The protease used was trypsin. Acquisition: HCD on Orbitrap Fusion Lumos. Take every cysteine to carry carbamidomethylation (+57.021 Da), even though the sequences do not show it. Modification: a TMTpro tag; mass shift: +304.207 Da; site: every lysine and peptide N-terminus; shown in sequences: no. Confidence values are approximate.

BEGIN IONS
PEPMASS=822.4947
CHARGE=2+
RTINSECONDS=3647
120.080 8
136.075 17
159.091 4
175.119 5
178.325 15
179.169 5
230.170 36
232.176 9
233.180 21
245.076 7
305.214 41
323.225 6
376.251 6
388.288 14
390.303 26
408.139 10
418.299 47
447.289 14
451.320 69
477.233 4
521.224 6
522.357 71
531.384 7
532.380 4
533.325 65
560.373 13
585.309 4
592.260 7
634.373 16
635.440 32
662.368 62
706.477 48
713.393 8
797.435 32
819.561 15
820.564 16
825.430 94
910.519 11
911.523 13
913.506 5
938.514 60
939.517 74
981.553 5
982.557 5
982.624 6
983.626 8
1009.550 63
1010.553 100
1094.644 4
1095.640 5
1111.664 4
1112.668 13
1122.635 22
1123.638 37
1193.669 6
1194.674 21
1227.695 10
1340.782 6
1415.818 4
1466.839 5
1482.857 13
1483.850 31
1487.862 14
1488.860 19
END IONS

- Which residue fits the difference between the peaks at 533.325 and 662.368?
  gap=129.043; residue=glutamate (E); residue mass=129.043

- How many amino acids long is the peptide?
  9 residues.

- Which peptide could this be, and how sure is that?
  * LDEYIAIAK (secure)

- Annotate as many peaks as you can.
  - 825.430: b4
- 522.357: y2
- 451.320: y1
- 533.325: b2
- 1009.550: b6
- 662.368: b3
- 938.514: b5
- 706.477: y4
- 418.299: b1
- 305.214: intact tag
- 635.440: y3
- 797.435: a4
- 390.303: a1
- 1122.635: b7
- 136.075: immonium Y
- 634.373: a3
- 820.564: y5 M+1
- 819.561: y5
- 911.523: a5 M+1
- 910.519: a5
- 408.139: internal DEY
- 245.076: internal DE
- 1193.669: b8
- 521.224: internal DEYI
- 982.624: y6
- 1095.640: y7-NH3 M+1
- 982.557: a6 M+1
- 981.553: a6
- 1111.664: y7
- 1094.644: y7-NH3
- 477.233: internal EYIA

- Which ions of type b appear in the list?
  b1, b2, b3, b4, b5, b6, b7 and b8.